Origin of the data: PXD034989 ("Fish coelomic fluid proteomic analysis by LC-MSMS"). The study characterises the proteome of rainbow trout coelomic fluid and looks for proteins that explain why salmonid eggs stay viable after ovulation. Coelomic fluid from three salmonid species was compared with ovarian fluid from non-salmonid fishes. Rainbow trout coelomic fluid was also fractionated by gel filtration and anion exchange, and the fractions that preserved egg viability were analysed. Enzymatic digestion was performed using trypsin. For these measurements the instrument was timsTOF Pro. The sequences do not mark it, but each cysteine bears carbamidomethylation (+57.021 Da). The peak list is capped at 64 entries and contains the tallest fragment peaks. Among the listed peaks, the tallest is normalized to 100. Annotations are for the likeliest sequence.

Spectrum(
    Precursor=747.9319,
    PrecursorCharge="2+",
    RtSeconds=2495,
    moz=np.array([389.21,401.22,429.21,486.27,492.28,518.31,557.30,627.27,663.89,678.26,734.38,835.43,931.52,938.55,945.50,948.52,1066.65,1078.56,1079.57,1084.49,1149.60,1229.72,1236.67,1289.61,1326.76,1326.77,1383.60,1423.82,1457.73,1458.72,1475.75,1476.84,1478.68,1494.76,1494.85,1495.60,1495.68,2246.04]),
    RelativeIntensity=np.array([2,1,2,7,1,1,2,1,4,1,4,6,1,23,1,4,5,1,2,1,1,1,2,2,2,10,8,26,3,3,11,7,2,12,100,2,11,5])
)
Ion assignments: 938.55: y8, 1066.65: y9 +K, 1229.72: y10 +Y, 1326.77: y11 +P, 663.89: y11^2, 1423.82: y12 +P, 429.21: b4, 557.30: b5 +K, 401.22: a4, 1494.85: precursor, 389.21: internal PYK, 486.27: internal PPYK, 518.31: internal PGHIL
Best candidate: APPYKPGHILVFR
Certainty: fairly confident, 90%
Modifications: none
Formula: C73H111N19O15
Calculated mass: 1493.8507 Da
Error: -1.0 ppm
Bond coverage: 5 of 12
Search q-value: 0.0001
Measured neutral mass: 1493.849 Da
Likely also present: GEGTAELTNQMITK (2+, m/z 746.87): 492.28: y4, 734.38: y6, 835.43: y7, 948.52: y8